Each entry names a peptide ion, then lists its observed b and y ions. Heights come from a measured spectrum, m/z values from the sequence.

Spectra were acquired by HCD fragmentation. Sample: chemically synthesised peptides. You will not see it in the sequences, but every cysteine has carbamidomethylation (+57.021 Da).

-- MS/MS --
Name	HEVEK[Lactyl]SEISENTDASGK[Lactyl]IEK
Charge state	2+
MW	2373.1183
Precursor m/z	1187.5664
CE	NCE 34
147.113 <177> (y1+);
267.109 <1000> (b2+);
276.155 <177> (y2+);
366.177 <406> (b3+);
389.239 <337> (y3+);
495.220 <337> (b4+);
589.356 <252> (y4+);
646.377 <357> (y5+);
695.336 <490> (b5+);
733.409 <191> (y6+);
782.368 <179> (b6+);
804.446 <314> (y7+);
893.392 <130> (b16++);
911.411 <380> (b7+);
919.473 <156> (y8+);
1024.495 <368> (b8+);
1134.564 <145> (y10+);
1350.638 <499> (y12+);
1463.722 <224> (y13+);
1592.765 <133> (y14+)

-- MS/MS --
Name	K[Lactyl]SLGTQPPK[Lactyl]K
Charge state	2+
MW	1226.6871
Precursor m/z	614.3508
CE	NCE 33
147.113 <109> (y1+);
288.155 <185> (b2+);
344.187 <5> (b6++);
347.229 <47> (y2+);
401.239 <126> (b3+);
414.235 <19> (y7++);
444.282 <123> (y3+);
458.261 <18> (b4+);
514.293 <6> (y9++);
541.334 <1000> (y4+);
559.309 <8> (b5+);
687.367 <24> (b6+);
770.441 <56> (y6+);
827.462 <322> (y7+);
940.546 <295> (y8+);
1027.578 <227> (y9+);
1081.589 <7> (b9+)

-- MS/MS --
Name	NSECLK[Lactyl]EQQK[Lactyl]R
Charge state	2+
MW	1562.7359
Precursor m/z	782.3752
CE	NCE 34
175.119 <310> (y1+);
202.082 <309> (b2+);
331.125 <231> (b3+);
375.235 <225> (y2+);
480.759 <32> (y6++);
503.294 <279> (y3+);
631.352 <456> (y4+);
760.395 <934> (y5+);
960.511 <1000> (y6+);
1073.595 <497> (y7+)

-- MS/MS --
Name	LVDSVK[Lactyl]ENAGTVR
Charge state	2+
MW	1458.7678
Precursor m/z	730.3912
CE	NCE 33
175.119 <196> (y1+);
213.160 <292> (b2+);
328.187 <185> (b3+);
415.219 <142> (b4+);
432.257 <144> (y4+);
473.751 <63> (y8++);
503.294 <102> (y5+);
514.287 <16> (b5+);
523.285 <17> (y9++);
617.337 <277> (y6+);
746.379 <609> (y7+);
946.495 <1000> (y8+);
957.489 <16> (b8+);
1045.564 <187> (y9+);
1132.596 <319> (y10+);
1247.623 <714> (y11+);
1346.691 <34> (y12+)

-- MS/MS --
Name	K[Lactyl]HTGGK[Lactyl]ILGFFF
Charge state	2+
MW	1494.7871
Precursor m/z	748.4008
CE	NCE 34
166.086 <262> (y1+);
313.155 <991> (y2+);
338.182 <389> (b2+);
377.198 <305> (b6++);
433.740 <128> (b7++);
439.230 <120> (b3+);
460.223 <17> (y3+);
490.282 <96> (b8++);
496.251 <48> (b4+);
518.793 <132> (b9++);
529.289 <57> (y9++);
553.273 <136> (b5+);
592.327 <17> (b10++);
648.343 <18> (y11++);
753.389 <1000> (b6+);
866.473 <901> (b7+);
979.557 <388> (b8+);
1000.550 <28> (y8+);
1036.579 <874> (b9+);
1183.647 <615> (b10+);
1330.715 <39> (b11+)

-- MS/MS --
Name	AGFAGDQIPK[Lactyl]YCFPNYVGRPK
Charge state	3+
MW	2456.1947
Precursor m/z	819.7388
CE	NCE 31
129.066 <147> (b2+);
147.113 <68> (y1+);
244.166 <197> (y2+);
276.134 <1000> (b3+);
278.682 <30> (y5++);
347.171 <220> (b4+);
400.267 <98> (y3+);
404.193 <59> (b5+);
457.288 <675> (y4+);
465.761 <214> (y8++);
539.296 <17> (y9++);
556.357 <253> (y5+);
619.311 <32> (y10++);
647.278 <130> (b7+);
719.420 <212> (y6+);
760.362 <193> (b8+);
833.463 <184> (y7+);
857.415 <39> (b9+);
930.516 <816> (y8+);
1056.023 <89> (y17++);
1057.531 <96> (b10+);
1077.584 <179> (y9+);
1156.052 <30> (b20++);
1220.595 <41> (b11+)

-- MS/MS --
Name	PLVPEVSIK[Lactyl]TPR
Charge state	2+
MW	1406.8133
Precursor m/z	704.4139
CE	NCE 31
175.119 <88> (y1+);
211.144 <1000> (b2+);
272.172 <31> (y2+);
310.213 <200> (b3+);
373.219 <18> (y3+);
407.265 <12> (b4+);
436.764 <3> (y7++);
536.308 <6> (b5+);
549.811 <144> (y9++);
573.336 <11> (y4+);
599.346 <40> (y10++);
617.358 <11> (b11++);
635.376 <2> (b6+);
686.420 <21> (y5+);
773.452 <91> (y6+);
872.520 <131> (y7+);
1001.563 <35> (y8+);
1098.615 <855> (y9+);
1197.684 <53> (y10+)